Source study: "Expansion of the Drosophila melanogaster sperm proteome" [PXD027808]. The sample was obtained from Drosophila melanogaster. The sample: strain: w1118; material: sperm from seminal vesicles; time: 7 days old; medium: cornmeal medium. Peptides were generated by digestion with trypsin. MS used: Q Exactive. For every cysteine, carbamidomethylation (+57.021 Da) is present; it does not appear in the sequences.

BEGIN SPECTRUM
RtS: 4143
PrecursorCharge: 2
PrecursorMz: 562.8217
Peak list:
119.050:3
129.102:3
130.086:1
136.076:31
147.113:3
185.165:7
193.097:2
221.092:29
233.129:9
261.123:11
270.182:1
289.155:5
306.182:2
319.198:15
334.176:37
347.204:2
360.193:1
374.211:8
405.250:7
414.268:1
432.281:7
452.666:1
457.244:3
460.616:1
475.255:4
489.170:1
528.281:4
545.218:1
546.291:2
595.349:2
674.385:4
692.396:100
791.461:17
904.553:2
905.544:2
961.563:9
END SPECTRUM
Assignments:
ion	m/z
y1-H2O	129.102
y1-NH3	130.086
imm. Y	136.076
y1	147.113
a2	193.097
b2	221.092
int PY-CO	233.129
int PY	261.123
int GLV	270.182
a3	306.182
y3	319.198
b3	334.176
int VPY	360.193
y4-H2O	414.268
y4	432.281
int PYLT	475.255
int PYLTA	546.291
y5	595.349
y6-H2O	674.385
y6	692.396
y7	791.461
y8	904.553
y9	961.563
Call: YGLVPYLTAK
How sure: 0.99
PTMs: none | Molecular formula: C55H85N11O14 | Theoretical neutral mass: 1123.6277 Da | Cleavages seen: 8 of 9 | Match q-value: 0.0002 | Protein match: Cytosol aminopeptidase (S-Lap4, Q95R35) | Species: Drosophila melanogaster | Neutral mass: 1123.629 Da